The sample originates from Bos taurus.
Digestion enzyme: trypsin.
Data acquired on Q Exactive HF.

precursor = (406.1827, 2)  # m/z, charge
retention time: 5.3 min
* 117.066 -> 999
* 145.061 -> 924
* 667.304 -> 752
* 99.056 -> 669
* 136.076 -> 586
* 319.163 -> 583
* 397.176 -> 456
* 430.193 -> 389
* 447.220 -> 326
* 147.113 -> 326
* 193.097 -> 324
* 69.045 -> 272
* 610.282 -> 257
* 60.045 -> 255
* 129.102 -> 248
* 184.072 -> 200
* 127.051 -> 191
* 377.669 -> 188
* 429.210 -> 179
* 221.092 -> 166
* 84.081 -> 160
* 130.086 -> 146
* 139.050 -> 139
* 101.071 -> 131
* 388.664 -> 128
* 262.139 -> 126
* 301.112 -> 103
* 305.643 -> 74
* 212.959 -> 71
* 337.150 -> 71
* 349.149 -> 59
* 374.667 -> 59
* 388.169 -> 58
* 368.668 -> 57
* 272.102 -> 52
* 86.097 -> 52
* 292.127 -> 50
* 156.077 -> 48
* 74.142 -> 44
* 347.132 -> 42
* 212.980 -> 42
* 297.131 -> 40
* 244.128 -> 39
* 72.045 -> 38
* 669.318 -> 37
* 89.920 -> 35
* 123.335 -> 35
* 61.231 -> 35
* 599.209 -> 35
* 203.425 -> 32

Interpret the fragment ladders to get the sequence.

Given a precursor m/z of 406.1827 and a charge of 2+, the neutral mass equals 810.351 Da.

y series (read from the C-terminus; start 19.018, water plus a proton):
y1 147.113: +128.095 = K
y2 262.139: +115.026 = D
y3 319.163: +57.024 = G
y4 447.220: +128.057 = Q
y5 610.282: +163.062 = Y
y6 667.304: +57.022 = G
Last y ion to MH+: 144.05 = perhaps G + S (order unknown)

Partial sequence: [144.05 Da]GYQGDK.

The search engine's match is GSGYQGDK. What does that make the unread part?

144.05 = GS (calculated 144.053)
Peptide mass: 810.351 Da (calculated).

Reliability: confident
Peak labels: 60.045 (imm S) | 84.081 (imm K-NH3) | 101.071 (imm Q) | 117.066 (a2) | 127.051 (b2-H2O) | 129.102 (y1-H2O) | 130.086 (y1-NH3) | 136.076 (imm Y) | 145.061 (b2) | 147.113 (y1) | 184.072 (b3-H2O) | 193.097 (int(GY-CO)) | 221.092 (int(GY)) | 244.128 (y2-H2O) | 262.139 (y2) | 292.127 (int(YQ)) | 297.131 (y5-NH3²⁺) | 301.112 (int(QGD)) | 305.643 (y5²⁺) | 319.163 (y3) | 347.132 (b4-H2O) | 349.149 (int(GYQ)) | 368.668 (y7-H2O²⁺) | 377.669 (y7²⁺) | 397.176 (parent-H2O²⁺) | 429.210 (y4-H2O) | 430.193 (y4-NH3) | 447.220 (y4) | 610.282 (y5) | 667.304 (y6)